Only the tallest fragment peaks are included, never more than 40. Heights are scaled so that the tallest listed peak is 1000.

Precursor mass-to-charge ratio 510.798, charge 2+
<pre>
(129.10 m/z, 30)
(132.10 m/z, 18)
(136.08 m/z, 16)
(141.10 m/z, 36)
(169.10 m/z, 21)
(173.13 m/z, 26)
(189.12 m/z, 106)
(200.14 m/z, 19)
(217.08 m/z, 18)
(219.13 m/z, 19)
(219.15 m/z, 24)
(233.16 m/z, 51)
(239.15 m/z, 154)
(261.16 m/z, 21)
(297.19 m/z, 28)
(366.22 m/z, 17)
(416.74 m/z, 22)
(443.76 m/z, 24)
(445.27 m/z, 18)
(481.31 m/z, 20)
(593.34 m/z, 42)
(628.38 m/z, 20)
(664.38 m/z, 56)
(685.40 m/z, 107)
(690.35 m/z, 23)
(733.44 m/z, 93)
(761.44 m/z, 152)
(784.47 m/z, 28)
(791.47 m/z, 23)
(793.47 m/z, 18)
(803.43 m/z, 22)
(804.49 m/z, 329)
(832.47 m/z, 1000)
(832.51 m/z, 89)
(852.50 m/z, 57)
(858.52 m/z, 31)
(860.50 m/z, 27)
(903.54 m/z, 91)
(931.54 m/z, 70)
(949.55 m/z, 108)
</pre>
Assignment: APAKLFGFVA
Estimated probability: 99%
Mods: none
Theoretical neutral mass: 1019.5804 Da
Backbone bonds with an ion: 7 of 9
From protein: Tensin-1 (TNS1, Q9HBL0)
Species: Homo sapiens
Order not shown by the fragments: A3-L5
Fragment ions: 189.12: y2; 852.50: y8; 949.55: y9; 169.10: b2; 481.31: b5; 628.38: b6; 685.40: b7; 832.47: b8; 416.74: b8++; 931.54: b9; 141.10: a2; 903.54: a9; 200.14: internal AK; 233.16: internal LF-CO; 261.16: internal LF; 297.19: internal PAK

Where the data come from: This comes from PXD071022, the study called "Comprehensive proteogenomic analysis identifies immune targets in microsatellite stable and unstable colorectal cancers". The origin of the sample is Homo sapiens. The sample: material: primary tumor tissue (large intestine); clinical group: mucinous adenocarcinoma; extract: HLA class I peptides (W6/32 immunoprecipitation). Protease treatment was omitted before the peptides were measured. The data come from Orbitrap Ascend.